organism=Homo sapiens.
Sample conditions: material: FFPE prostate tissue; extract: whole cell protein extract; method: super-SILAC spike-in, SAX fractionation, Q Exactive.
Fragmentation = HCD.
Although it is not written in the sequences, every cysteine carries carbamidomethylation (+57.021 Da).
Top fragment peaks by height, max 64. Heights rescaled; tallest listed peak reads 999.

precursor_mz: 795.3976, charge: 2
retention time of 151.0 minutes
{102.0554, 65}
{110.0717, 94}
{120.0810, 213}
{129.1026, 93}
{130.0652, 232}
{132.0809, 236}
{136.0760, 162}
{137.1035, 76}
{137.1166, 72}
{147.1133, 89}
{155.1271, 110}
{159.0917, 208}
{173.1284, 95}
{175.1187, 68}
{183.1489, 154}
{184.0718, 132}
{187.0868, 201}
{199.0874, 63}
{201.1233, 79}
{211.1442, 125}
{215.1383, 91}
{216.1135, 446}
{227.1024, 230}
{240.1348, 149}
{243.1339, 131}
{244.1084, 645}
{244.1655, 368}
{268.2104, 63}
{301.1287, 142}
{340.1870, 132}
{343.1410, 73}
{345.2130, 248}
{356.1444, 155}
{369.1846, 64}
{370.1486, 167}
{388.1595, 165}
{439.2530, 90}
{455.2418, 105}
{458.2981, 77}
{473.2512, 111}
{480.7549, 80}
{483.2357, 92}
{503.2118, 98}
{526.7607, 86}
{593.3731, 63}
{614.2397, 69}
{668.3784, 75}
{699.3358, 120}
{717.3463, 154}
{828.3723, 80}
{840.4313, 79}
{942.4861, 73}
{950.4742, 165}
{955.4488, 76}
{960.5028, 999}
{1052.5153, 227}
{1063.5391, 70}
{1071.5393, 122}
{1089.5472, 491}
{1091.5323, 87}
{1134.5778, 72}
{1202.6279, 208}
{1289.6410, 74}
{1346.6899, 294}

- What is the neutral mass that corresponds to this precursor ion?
  Evaluating 2 × (m/z − 1.00728) gives 1588.781 Da.

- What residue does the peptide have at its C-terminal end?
  That is lysine (K).

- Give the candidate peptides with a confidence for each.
  * GWGSIEPEEFLTPK | 0.99

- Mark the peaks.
  102.06  Imm-E
120.08  Imm-F
129.10  y1-H2O
147.11  y1
159.09  Imm-W
173.13  internal SI-CO
201.12  internal SI
215.14  internal LT
216.11  a2
227.10  internal EP
243.13  internal IE
244.11  b2
244.17  y2
301.13  b3
340.19  internal IEP
345.21  y3
356.14  internal EPE
370.15  b4-H2O
388.16  b4
458.30  y4
480.75  y8(2+)
483.24  b5-H2O
503.21  internal PEEF
717.35  internal PEEFLT
942.49  y8-H2O
960.50  y8
1071.54  y9-H2O
1089.55  y9
1202.63  y10
1346.69  y12

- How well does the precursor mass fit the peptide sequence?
  Calculation gives m/z 795.3959, hence an error of +2.1 ppm.

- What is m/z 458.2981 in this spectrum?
  The peak at m/z 458.2981 is y4: the last 4 residues (LTPK), charge 1+.

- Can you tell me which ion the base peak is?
  m/z 960.5028 is identified as y8, representing the last 8 residues (PEEFLTPK), charge 1+.

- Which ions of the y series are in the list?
  y1, y2, y3, y4, y8, y9, y10 and y12.